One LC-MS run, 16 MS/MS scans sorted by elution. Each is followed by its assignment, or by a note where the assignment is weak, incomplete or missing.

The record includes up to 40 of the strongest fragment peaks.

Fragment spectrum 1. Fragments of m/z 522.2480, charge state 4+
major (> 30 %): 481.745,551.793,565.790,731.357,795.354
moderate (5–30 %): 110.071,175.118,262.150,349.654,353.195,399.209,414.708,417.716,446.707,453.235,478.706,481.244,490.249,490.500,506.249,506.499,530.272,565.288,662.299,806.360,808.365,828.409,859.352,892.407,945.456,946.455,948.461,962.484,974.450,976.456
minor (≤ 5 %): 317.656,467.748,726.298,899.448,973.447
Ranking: no reliable match

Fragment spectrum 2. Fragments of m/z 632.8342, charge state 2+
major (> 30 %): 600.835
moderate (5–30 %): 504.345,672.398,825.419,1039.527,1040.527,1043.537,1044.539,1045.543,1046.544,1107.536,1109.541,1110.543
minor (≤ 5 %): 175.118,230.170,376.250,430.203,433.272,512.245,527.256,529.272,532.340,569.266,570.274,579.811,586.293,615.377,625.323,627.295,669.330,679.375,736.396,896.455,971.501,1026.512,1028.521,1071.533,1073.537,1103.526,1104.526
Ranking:
1. (tmtpro)-AGVM(ox)GPP(ox)GSR	35%
Peak identities: 175.12 y1 | 376.25 b1 | 433.27 b2 | 504.35 a3 | 512.25 y5-17 | 529.27 y5 | 532.34 b3 | 569.27 y6-17 | 586.29 y6 | 600.84 p-64^2 | 615.38 b4-64 | 669.33 y7-64 | 672.40 b5-64 | 679.38 b4 | 736.40 b5 | 825.42 y9-64

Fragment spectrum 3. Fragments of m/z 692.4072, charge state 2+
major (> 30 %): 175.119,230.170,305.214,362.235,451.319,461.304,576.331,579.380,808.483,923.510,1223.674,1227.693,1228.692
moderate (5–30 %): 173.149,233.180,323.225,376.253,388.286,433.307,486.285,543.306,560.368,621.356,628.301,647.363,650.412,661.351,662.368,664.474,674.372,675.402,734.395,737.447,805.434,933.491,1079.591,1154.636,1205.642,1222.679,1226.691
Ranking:
1. (tmtpro)-GVN(deam)ASAQK(tmtpro)	99%
Calculated monoisotopic mass: 1382.8015 Da
Precursor mass error: -1.2 ppm
Intensity explained: 48%
Peak identities: 305.21 cleaved tag | 362.24 b1 | 433.31 a2 | 451.32 y1 | 461.30 b2 | 576.33 b3 | 579.38 y2 | 647.36 b4 | 650.41 y3 | 734.40 b5 | 737.45 y4 | 805.43 b6 | 808.48 y5 | 923.51 y6 | 933.49 b7

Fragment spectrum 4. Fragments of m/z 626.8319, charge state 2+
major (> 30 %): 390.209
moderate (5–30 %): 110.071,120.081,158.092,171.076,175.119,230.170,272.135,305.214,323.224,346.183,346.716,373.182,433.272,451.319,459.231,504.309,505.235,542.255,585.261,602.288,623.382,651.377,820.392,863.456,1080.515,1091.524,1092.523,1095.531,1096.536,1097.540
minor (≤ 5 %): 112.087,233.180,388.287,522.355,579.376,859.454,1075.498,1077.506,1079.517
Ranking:
1. (tmtpro)-QAFPN(deam)TNR	99%
Calculated monoisotopic mass: 1251.6532 Da
Precursor mass error: -3.2 ppm
Intensity explained: 56%
Peak identities: 112.09 imm. R-17 | 120.08 imm. F | 158.09 y1-17 | 175.12 y1 | 272.14 y2-17 | 305.21 cleaved tag | 373.18 y3-17 | 390.21 y3 | 433.27 b1 | 504.31 b2 | 505.24 y4 | 585.26 y5-17 | 602.29 y5 | 623.38 a3 | 651.38 b3 | 820.39 y7 | 863.46 b5

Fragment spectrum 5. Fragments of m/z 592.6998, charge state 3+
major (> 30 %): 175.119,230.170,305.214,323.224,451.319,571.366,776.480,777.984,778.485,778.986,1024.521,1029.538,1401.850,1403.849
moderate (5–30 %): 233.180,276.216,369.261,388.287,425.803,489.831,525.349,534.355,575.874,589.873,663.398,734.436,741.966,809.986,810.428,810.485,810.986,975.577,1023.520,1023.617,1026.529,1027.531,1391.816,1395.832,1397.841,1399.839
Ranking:
1. (tmtpro)-K(tmtpro)LQAQ(deam)M(ox)K(tmtpro)	85%
Calculated monoisotopic mass: 1775.0797 Da
Precursor mass error: -1.2 ppm
Intensity explained: 24%
Peak identities: 305.21 cleaved tag | 369.26 b1^2 | 425.80 b2^2 | 451.32 y1 | 489.83 b3^2 | 525.35 b4^2 | 534.36 y2-64 | 571.37 p-64^3 | 589.87 b5^2 | 663.40 y3-64 | 734.44 y4-64 | 975.58 y6-64

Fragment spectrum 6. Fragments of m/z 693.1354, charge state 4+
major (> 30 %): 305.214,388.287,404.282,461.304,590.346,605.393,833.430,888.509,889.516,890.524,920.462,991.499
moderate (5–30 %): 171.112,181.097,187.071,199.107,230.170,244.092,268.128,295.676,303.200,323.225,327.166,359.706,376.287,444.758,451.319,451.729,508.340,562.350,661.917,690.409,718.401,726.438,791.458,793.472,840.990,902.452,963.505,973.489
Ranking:
1. (tmtpro)-VGEQDSAPTQEK(tmtpro)PTSPGK(tmtpro) at M+1	99%
Calculated monoisotopic mass: 2767.5174 Da
Intensity explained: 88%
Peak identities: 171.11 internal PT-28 | 181.10 internal PT-18 | 187.07 internal GE | 199.11 internal PT | 244.09 internal QD | 303.20 y3^2 | 305.21 cleaved tag | 327.17 internal PTQ | 376.29 a1 | 404.28 b1 | 451.32 y1 | 461.30 b2 | 508.34 y2 | 562.35 a3 | 590.35 b3 | 605.39 y3 | 661.92 y7^2 | 690.41 a4 | 718.40 b4 | 726.44 y8^2 | 791.46 internal TQEK(tmtpro) | 793.47 y5 | 833.43 b5 | 840.99 y10^2 | 888.51 internal PTQEK(tmtpro) | 889.52 y11^2 | 890.52 y6 | 902.45 b6-18 | 920.46 b6 | 963.51 a7 | 973.49 b7-18 | 991.50 b7

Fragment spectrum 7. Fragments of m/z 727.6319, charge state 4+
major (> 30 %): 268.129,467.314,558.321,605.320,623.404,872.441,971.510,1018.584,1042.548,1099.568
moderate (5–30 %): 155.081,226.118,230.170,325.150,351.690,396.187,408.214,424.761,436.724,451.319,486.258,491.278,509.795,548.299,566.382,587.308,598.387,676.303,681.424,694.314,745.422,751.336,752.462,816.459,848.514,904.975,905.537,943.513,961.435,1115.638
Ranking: no peptide assigned

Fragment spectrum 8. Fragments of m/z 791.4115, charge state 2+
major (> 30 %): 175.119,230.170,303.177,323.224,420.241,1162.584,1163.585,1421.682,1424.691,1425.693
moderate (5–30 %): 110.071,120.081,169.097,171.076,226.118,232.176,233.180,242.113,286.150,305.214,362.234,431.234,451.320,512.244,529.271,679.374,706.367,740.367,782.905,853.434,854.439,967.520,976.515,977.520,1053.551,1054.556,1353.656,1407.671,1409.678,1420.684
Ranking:
1. (tmtpro)-N(deam)ANTFISPQ(deam)QR	98%
Calculated monoisotopic mass: 1580.8119 Da
Precursor mass error: -2.2 ppm
Intensity explained: 36%
Peak identities: 120.08 imm. F | 175.12 y1 | 286.15 y2-17 | 303.18 y2 | 305.21 cleaved tag | 420.24 b1 | 512.24 y4-17 | 529.27 y4 | 706.37 b4 | 782.91 p-17^2 | 853.43 b5 | 854.44 b5 isotope | 1053.55 b7 | 1054.56 b7 isotope | 1162.58 y10

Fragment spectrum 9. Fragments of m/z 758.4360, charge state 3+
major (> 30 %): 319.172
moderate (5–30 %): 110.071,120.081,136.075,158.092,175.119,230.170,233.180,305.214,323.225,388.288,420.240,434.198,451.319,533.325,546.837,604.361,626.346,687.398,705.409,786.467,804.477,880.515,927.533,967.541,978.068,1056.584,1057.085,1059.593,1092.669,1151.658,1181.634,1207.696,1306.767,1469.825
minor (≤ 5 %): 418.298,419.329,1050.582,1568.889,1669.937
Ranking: no peptide assigned

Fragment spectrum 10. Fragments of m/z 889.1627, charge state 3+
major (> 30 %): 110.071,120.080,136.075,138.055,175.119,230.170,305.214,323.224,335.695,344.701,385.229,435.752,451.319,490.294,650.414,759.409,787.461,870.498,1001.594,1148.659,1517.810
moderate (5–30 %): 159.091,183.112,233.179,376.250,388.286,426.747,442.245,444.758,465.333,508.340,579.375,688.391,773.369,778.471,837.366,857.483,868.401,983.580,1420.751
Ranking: unknown

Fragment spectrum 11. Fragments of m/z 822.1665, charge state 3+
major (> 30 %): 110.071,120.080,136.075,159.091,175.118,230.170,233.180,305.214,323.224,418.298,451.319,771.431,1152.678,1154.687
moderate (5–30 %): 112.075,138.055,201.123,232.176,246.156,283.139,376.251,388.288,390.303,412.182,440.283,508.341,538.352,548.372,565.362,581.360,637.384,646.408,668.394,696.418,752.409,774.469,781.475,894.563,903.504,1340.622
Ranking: unknown

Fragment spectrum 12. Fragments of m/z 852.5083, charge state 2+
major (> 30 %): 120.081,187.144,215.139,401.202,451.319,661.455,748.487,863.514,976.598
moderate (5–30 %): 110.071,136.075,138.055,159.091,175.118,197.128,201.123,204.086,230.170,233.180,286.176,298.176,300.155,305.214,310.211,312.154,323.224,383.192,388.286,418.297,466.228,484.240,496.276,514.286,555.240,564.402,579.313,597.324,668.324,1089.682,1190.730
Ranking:
1. TLADLTLLDSPIK(tmtpro)	99%
Calculated monoisotopic mass: 1703.0041 Da
Precursor mass error: -1.2 ppm
Intensity explained: 66%
Peak identities: 187.14 a2 | 197.13 b2-18 | 215.14 b2 | 286.18 b3 | 298.18 internal SPI | 300.16 internal LAD | 305.21 cleaved tag | 383.19 b4-18 | 401.20 b4 | 451.32 y1 | 496.28 b5-18 | 514.29 b5 | 564.40 y2 | 597.32 b6-18 | 661.46 y3 | 748.49 y4 | 863.51 y5 | 976.60 y6 | 1089.68 y7 | 1190.73 y8

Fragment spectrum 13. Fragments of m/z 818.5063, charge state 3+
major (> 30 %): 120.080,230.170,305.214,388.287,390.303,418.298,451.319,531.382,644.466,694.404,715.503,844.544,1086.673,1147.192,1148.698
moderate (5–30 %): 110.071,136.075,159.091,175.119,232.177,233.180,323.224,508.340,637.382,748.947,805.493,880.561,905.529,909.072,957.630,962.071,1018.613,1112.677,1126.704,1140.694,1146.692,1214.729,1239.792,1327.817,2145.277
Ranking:
1. (tmtpro)-ILLAELEQLK(tmtpro)GQ(deam)GK(tmtpro)	99%
Calculated monoisotopic mass: 2452.5086 Da
Precursor mass error: -4.7 ppm
Intensity explained: 65%
Peak identities: 305.21 cleaved tag | 390.30 a1 | 418.30 b1 | 451.32 y1 | 508.34 y2 | 531.38 b2 | 637.38 y3 | 644.47 b3 | 694.40 y4 | 715.50 b4 | 748.95 y8^2 | 805.49 y9^2 | 844.54 b5 | 880.56 b10^2 | 905.53 y11^2 | 909.07 b11^2 | 957.63 b6 | 962.07 y12^2 | 1018.61 y13^2 | 1086.67 b7 | 1126.70 y5 | 1214.73 b8 | 1239.79 y6 | 1327.82 b9

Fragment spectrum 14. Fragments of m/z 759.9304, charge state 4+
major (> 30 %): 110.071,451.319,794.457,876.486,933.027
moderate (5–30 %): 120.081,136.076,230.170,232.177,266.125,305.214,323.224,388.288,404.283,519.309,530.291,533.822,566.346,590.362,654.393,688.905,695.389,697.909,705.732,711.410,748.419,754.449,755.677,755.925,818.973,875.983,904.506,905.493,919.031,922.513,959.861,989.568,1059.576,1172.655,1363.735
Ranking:
1. (tmtpro)-VDK(tmtpro)DLQSLEDILHQVEN(deam)K(tmtpro)	99%
Calculated monoisotopic mass: 3035.6961 Da
Precursor mass error: -1.2 ppm
Intensity explained: 86%
Peak identities: 110.07 imm. H | 266.13 internal HQ | 305.21 cleaved tag | 404.28 b1 | 451.32 y1 | 519.31 b2 | 530.29 y6^2 | 533.82 b4^2 | 566.35 y2 | 590.36 b5^2 | 654.39 b6^2 | 688.91 b7-18^2 | 695.39 y3 | 697.91 b7^2 | 705.73 b13^3 | 748.42 b14^3 | 754.45 b8^2 | 755.68 p-17^4 | 755.93 p-17^4 isotope | 794.46 y4 | 818.97 b9^2 | 876.49 b10^2 | 904.51 y5-18 | 905.49 y5-17 | 922.51 y5 | 933.03 b11^2 | 989.57 b12^2 | 1059.58 y6 | 1172.66 y7

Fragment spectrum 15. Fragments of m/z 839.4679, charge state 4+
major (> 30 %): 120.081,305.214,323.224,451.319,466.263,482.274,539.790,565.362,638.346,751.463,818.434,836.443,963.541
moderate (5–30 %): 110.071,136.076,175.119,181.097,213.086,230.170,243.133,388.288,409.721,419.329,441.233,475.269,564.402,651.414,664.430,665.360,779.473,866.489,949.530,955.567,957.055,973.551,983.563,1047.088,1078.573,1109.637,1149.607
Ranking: no confident match

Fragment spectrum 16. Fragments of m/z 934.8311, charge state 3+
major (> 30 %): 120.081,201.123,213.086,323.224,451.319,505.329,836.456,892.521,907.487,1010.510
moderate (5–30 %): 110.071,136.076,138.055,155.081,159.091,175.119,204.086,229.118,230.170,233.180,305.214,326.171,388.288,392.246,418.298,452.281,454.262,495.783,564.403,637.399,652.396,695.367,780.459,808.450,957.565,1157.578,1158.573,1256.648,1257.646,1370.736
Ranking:
1. (tmtpro)-SIFQDDFVIPDISEPGTWK(tmtpro)	99%
Calculated monoisotopic mass: 2801.4773 Da
Precursor mass error: -2.1 ppm
Intensity explained: 58%
Peak identities: 120.08 imm. F | 155.08 internal PG | 159.09 imm. W | 201.12 internal IS | 213.09 internal PD | 229.12 internal DI | 305.21 cleaved tag | 326.17 internal IPD | 392.25 b1 | 451.32 y1 | 505.33 b2 | 637.40 y2 | 652.40 b3 | 780.46 b4 | 892.52 y5 | 1010.51 b6 | 1157.58 b7 | 1158.57 b7 isotope | 1256.65 b8 | 1257.65 b8 isotope

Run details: Taxon: Homo sapiens. Digestion enzyme: trypsin. Instrument: Orbitrap Exploris 480; fragmentation: HCD.